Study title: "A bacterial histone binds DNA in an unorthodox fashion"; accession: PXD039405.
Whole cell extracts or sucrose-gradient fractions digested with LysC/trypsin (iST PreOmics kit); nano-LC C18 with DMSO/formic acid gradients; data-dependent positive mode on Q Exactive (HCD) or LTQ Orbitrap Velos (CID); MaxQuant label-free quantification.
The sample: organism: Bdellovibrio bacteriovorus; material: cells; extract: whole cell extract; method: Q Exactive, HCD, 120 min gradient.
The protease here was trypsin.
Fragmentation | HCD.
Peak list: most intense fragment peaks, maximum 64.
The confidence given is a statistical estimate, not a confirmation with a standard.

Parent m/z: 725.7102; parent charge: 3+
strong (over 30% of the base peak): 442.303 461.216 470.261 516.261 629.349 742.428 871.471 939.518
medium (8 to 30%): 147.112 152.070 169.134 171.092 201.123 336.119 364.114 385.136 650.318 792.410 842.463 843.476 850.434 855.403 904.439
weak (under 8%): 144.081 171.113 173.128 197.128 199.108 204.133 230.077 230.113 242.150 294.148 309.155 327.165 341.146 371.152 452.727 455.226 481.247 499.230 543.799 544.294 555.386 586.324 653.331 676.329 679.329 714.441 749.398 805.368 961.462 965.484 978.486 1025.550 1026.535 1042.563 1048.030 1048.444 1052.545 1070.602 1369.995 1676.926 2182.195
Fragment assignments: 871.47 is b7, 516.26 is b4, 629.35 is b5, 742.43 is b6, 843.48 is a7, 850.43 is y7, 650.32 is y5, 147.11 is y1, 201.12 is b3²⁺, 455.23 is internal PTQQ, 978.49 is y8, 961.46 is y8-NH3, 294.15 is y2, 499.23 is b4-NH3, 1052.55 is b9-NH3, 309.16 is internal PTQ-H2O, 327.17 is internal PTQ
Candidate sequences:
1. RMLDILEPTQQTVDQLM[+15.9949]K (confident)
PTMs: oxidation on M17
Theoretical neutral mass: 2174.1075 Da
Precursor mass error: +0.6 ppm
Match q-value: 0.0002
Protein match: Small ribosomal subunit protein uS10 (rpsJ, Q6MJ14)
Position in protein: 72-89
Measured neutral mass: 2174.109 Da